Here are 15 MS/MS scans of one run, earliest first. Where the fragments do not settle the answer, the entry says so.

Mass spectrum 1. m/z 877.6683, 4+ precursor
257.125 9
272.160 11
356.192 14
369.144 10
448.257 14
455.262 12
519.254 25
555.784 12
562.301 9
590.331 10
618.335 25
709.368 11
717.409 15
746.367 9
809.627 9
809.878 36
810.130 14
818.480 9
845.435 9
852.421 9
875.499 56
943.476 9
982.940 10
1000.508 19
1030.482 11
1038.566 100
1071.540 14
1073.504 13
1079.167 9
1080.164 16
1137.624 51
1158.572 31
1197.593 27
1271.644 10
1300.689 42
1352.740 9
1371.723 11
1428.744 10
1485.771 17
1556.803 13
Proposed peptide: GLTPGLHGFHVHQYGDSTNGC[+57.0215]ISAGPHFNPFGK selected as M+1 (60%) or GLTPGLHGFHVHQYGDSTN[+0.9840]GC[+57.0215]ISAGPHFNPFGK (30%)
Identified fragments (best match): 809.88 y30^4 13C | 1158.57 y11 | 618.34 b12-H2O^2 | 1000.51 y9 | 810.13 y30^4 13C2 | 448.26 y4 | 1071.54 y10 | 709.37 y6 | 272.16 b3 | 1271.64 y12 | 809.63 y30^4 | 943.48 y8 | 562.30 y5 | 1079.17 y30^3

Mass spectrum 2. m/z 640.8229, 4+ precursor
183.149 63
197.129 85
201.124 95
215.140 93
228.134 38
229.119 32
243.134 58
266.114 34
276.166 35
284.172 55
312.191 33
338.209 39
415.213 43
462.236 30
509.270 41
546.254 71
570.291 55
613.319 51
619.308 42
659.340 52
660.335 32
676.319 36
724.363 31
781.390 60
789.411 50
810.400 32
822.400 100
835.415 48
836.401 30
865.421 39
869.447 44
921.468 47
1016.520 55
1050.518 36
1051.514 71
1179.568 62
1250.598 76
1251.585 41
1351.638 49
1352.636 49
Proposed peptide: ELLNGQSAQGPLTAEEVYLMMHK selected as M+1 (99%)
Backbone bonds with an ion: 12 of 22
Identified fragments: 822.40 y6 | 201.12 int. EV-CO | 215.14 a2 | 1250.60 y10 | 546.25 y4 | 1051.51 y8 13C | 1179.57 y9 | 781.39 y13^2 | 243.13 b2 | 284.17 y2 | 659.34 y5 | 1352.64 y11 13C | 1351.64 y11 | 921.47 y7 | 415.21 y3 | 509.27 b5-H2O | 338.21 b3-H2O | 865.42 y15-NH3^2 | 228.13 int. LN | 676.32 y11^2 | 1050.52 y8 | 312.19 int. PLT | 229.12 int. EV | 724.36 b7-H2O

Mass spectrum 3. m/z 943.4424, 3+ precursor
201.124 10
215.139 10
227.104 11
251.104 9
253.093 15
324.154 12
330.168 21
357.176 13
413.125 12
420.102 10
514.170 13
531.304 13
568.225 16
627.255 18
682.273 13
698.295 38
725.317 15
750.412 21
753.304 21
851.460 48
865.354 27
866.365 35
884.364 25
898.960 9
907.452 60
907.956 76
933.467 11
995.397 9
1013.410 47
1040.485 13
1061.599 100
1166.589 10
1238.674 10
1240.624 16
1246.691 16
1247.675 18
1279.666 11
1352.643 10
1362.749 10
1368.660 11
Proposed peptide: DHC[+57.0215]TLAWEPPEEDGGAPITGYIIER selected as M+2 (90%)
Backbone bonds with an ion: 11 of 24
Identified fragments: 1061.60 y9 | 907.96 y17^2 13C | 907.45 y17^2 | 851.46 y7 | 1013.41 b8 | 698.30 b6 | 866.37 b7-H2O | 884.36 b7 | 750.41 y6 | 627.26 b5 | 568.23 int. PPEED | 1246.69 y12 | 253.09 b2 | 531.30 y9^2 | 514.17 b4 | 324.15 int. EPP | 413.13 b3 | 227.10 int. EP | 215.14 int. TL | 995.40 b8-H2O

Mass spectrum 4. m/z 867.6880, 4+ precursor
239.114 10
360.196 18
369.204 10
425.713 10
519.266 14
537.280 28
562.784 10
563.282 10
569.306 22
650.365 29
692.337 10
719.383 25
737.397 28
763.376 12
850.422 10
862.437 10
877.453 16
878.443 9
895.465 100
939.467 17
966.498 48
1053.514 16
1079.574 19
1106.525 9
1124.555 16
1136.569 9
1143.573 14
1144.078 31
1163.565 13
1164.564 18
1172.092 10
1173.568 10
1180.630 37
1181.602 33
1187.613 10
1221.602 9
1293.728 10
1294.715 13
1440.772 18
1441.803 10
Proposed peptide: HTGAGILSMANAGPNTNGSQFFITLAPTQHLDGK selected as M+1 (85%)
Backbone bonds with an ion: 15 of 33
Identified fragments: 895.47 y8 | 966.50 y9 | 1180.63 y11 | 1144.08 y21^2 13C | 650.37 b7 | 537.28 b6 | 737.40 b8 | 719.38 b8-H2O | 569.31 y5 | 1079.57 y10 | 360.20 b8-H2O^2 | 1440.77 y13 | 1164.56 b13-NH3 | 939.47 b10 | 1053.51 b11 | 1124.56 b12 | 877.45 y8-H2O | 519.27 b6-H2O | 1143.57 y21^2 | 1163.57 b13-H2O | 369.20 b8^2 | 1293.73 y12 | 563.28 b12^2 13C | 425.71 b9-H2O^2 | 239.11 b2 | 850.42 b9-H2O | 562.78 b12^2 | 1172.09 y22^2 | 692.34 int. PTQHLD | 1106.53 b12-H2O | 878.44 y8-NH3

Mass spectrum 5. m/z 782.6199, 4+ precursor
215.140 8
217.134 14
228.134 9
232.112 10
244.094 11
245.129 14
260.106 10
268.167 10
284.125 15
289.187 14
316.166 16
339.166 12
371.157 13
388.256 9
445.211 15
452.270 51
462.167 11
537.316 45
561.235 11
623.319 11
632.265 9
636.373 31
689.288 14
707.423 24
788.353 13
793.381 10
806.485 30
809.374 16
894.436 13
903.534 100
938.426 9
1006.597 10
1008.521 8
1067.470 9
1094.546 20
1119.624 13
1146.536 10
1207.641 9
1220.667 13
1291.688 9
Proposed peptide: DSVC[+57.0215]VAGVC[+57.0215]AEDQPFAEATSEPGITFVAAK selected as M+1 (90%)
Backbone bonds with an ion: 14 of 29
Identified fragments: 903.53 y9 | 452.27 y9^2 | 636.37 y6 | 806.49 y8 | 316.17 int. PFA | 284.13 b3-H2O | 445.21 int. PFAE | 217.13 int. PF-CO | 689.29 b7 | 245.13 int. PF | 289.19 y3 | 788.35 b8 | 1220.67 y12 | 371.16 int. SEPG | 1119.62 y11 | 561.24 b5 | 462.17 b4 | 244.09 int. DQ | 232.11 int. VC[+57.0215]-CO | 260.11 int. VC[+57.0215] | 268.17 y5^2 | 228.13 int. VAG | 632.27 b6 | 1291.69 y13 | 388.26 y4 | 215.14 int. IT

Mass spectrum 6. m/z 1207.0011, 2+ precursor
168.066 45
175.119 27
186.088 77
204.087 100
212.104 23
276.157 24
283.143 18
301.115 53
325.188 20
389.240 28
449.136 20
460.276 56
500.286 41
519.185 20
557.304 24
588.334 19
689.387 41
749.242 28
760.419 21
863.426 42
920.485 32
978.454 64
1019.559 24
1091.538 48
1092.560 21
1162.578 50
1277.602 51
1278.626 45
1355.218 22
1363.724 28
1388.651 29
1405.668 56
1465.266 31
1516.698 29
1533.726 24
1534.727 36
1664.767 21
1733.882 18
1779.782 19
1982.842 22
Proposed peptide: NADMSDDMQQDAIDCATQALEK (99%)
Precursor error: -0.1 ppm
Backbone bonds with an ion: 18 of 21
Identified fragments: 186.09 b2 | 978.45 y9 | 460.28 y4 | 1405.67 y13 | 301.12 b3 | 1277.60 y12 | 1162.58 y11 | 1091.54 y10 | 863.43 y8 | 689.39 y6 | 1534.73 y14 13C | 1388.65 y13-NH3 | 1516.70 y14-NH3 | 389.24 y3 | 749.24 b7 | 276.16 y2 | 1533.73 y14 | 760.42 y7 | 1664.77 y15 | 449.14 int. DMSD | 519.19 b5 | 588.33 y5 | 1779.78 y16

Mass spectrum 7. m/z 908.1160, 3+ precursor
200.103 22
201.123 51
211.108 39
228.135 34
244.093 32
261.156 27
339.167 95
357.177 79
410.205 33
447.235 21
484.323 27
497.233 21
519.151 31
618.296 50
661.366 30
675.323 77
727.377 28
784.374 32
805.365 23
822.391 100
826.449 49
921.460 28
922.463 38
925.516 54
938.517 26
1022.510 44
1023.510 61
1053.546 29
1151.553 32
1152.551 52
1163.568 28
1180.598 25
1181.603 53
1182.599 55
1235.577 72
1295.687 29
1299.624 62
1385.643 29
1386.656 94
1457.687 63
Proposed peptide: VPPGNYVVVPSTFEPNEEAEFMLR selected as M+1 (60%)
Identified fragments: 1235.58 y10 | 925.52 b9 | 618.30 y10^2 | 826.45 b8 | 727.38 b7 | 447.24 b5-H2O

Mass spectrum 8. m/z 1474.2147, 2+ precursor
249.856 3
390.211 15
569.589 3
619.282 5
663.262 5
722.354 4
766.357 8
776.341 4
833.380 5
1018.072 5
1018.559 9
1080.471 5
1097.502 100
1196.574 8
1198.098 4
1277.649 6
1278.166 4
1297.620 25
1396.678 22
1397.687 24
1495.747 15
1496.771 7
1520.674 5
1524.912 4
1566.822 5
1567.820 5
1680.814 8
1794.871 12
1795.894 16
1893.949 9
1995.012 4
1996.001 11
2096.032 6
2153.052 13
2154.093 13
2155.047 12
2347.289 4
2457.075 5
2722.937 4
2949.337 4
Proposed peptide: ETAESYLGTTVNNAVVTVPAYFNDSQR selected as M+1 (99%)
Backbone bonds with an ion: 15 of 26
Identified fragments: 1097.50 y9 | 1297.62 y11 | 1397.69 y12 13C | 1396.68 y12 | 1495.75 y13 | 390.21 y3 | 2153.05 y20 | 1794.87 y16 | 1996.00 y18 13C | 1893.95 y17 | 766.36 y6 | 1196.57 y10 | 1680.81 y15 | 2096.03 y19 | 663.26 b6-H2O | 1567.82 y14 13C | 619.28 y5 | 1080.47 y9-NH3 | 1566.82 y14 | 833.38 b8-H2O | 1995.01 y18 | 776.34 b7-H2O

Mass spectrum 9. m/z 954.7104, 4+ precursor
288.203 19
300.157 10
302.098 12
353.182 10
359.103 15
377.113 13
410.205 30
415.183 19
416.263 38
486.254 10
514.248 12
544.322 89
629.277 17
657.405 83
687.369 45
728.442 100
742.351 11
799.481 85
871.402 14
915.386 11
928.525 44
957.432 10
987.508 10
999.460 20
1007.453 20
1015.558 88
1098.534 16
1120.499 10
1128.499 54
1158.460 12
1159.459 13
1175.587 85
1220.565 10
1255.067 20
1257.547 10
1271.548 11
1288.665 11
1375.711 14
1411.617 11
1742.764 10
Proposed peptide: LGEDVDLEQVANEC[+57.0215]HGFVGADLASLC[+57.0215]SEAAIQQIR selected as M+1 (98%)
Backbone bonds with an ion: 20 of 34
Identified fragments: 728.44 y6 | 544.32 y4 | 1015.56 y9 | 799.48 y7 | 1175.59 y10 | 657.41 y5 | 1128.50 b21^2 | 928.53 y8 | 416.26 y3 | 1255.07 b24-H2O^2 | 999.46 b9 | 288.20 y2 | 415.18 b4 | 629.28 b6 | 1098.53 b10 | 359.10 int. C[+57.0215]SE-H2O | 1375.71 y12 | 871.40 b8 | 377.11 int. C[+57.0215]SE | 514.25 b5 | 302.10 int. GED | 1288.67 y11 | 486.25 a5 | 957.43 b17^2 | 1220.57 b23^2 | 300.16 b3

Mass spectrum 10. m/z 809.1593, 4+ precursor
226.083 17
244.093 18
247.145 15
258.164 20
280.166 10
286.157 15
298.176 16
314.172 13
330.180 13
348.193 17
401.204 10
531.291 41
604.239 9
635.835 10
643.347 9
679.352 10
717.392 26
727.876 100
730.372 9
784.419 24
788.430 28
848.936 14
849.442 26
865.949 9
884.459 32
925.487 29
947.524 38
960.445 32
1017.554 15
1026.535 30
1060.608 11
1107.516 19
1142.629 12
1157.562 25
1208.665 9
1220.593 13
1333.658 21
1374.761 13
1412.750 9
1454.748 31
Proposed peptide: VFTLAESLGGC[+57.0215]ESLAELPSIMTHASVPSATR selected as M+2 (90%)
Backbone bonds with an ion: 13 of 30
Identified fragments: 727.88 y14^2 | 531.29 y5 | 884.46 y17^2 | 1454.75 y14 | 1026.54 y10 | 925.49 y9 | 788.43 y8 | 717.39 y7 | 849.44 y16^2 13C | 784.42 y15^2 | 348.19 b3 | 298.18 int. LPS | 247.15 b2 | 848.94 y16^2 | 314.17 int. LAE | 330.18 b3-H2O | 635.84 y12^2 | 679.35 y13^2 | 280.17 int. LPS-H2O | 401.20 int. LAES | 643.35 b6-H2O | 730.37 b7-H2O

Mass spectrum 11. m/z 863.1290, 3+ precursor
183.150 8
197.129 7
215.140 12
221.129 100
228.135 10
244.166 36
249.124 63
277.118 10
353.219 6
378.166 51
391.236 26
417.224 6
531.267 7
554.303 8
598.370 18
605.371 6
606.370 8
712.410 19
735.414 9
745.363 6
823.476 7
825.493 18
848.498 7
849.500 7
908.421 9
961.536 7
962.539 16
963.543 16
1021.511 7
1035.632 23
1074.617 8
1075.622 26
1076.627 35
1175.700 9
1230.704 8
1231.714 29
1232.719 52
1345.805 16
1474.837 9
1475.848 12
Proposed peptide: FGNSLLVQDVEAYDPILNPVLNR selected as M+1 (60%)
Identified fragments: 1035.63 y9 | 712.41 y6 | 825.49 y7 | 598.37 y5

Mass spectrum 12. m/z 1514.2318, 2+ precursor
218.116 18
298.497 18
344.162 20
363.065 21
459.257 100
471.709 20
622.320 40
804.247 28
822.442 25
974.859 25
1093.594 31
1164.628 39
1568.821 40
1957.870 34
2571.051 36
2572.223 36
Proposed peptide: AINSAPSDGGC[+57.0215]DDVVFSAVASALSLYPTNK selected as M+1 (60%)
Identified fragments: 459.26 y4 | 1568.82 y15 | 622.32 y5 | 1164.63 y11 | 1093.59 y10 | 822.44 y7

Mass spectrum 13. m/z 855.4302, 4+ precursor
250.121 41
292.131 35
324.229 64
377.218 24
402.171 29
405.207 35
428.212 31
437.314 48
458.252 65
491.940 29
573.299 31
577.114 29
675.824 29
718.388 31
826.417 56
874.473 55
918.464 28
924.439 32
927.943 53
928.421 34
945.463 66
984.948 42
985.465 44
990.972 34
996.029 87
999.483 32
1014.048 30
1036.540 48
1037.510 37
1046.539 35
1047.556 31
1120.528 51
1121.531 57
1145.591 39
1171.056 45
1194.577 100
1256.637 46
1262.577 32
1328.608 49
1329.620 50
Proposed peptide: NPPILILDEATSALDSHSEHMVQEALNNVMK selected as M+2 (85%)
Backbone bonds with an ion: 10 of 30
Identified fragments: 324.23 int. PIL | 826.42 y30^4 | 1120.53 y20^2 | 1328.61 y24^2 | 437.31 int. PILI | 1171.06 y21^2 | 984.95 y17^2 | 1145.59 y10 | 405.21 b4-NH3 | 292.13 b3-NH3 | 1046.54 y9 | 1262.58 y23-NH3^2 | 573.30 y10^2 | 428.21 int. VQEA | 718.39 y6 | 918.46 y8 | 377.22 y3

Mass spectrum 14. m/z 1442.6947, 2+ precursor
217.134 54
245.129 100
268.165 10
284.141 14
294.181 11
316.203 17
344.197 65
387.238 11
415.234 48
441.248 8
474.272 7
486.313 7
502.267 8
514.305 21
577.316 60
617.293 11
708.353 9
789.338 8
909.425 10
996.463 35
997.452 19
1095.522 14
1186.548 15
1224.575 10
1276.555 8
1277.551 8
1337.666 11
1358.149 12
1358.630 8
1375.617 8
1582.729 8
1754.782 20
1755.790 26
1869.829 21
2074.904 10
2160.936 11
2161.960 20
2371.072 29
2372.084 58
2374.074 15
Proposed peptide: AVPFVPISGFN[+0.9840]GDNMLEVSSNMPWFK (98%)
Precursor error: +4.7 ppm
Backbone bonds with an ion: 15 of 25
Identified fragments: 344.20 int. VPF | 577.32 y4 | 2372.08 y21 13C | 415.23 b4 | 996.46 y8 | 2371.07 y21 | 1755.79 y15 13C | 514.31 b5 | 1869.83 y16 | 1754.78 y15 | 1095.52 y9 | 2160.94 y19 | 387.24 a4 | 294.18 y2 | 1337.67 y11 | 617.29 int. PISGFN[+0.9840] | 268.17 b3 | 1224.58 y10 | 909.43 y7 | 708.35 y5 | 441.25 int. PFVP | 1582.73 y13 | 502.27 int. PISGF

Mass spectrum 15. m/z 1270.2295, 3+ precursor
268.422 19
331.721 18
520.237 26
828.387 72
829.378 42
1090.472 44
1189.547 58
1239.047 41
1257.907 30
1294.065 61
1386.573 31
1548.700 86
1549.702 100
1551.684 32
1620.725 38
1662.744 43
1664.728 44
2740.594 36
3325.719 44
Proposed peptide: QIYDQGGEEALQGGGGGGEGFHNPFDVFDMFFGGGGR selected as M+2 (60%)
Identified fragments: 1549.70 y14 13C | 1548.70 y14 | 828.39 y8 | 1189.55 y11 | 1090.47 y10 | 1662.74 y15 | 1551.68 y31^2 | 520.24 b4

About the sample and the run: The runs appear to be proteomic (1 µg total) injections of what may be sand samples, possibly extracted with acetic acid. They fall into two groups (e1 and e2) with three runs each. Proteins were cut into peptides with trypsin. The peptide ions were fragmented by HCD.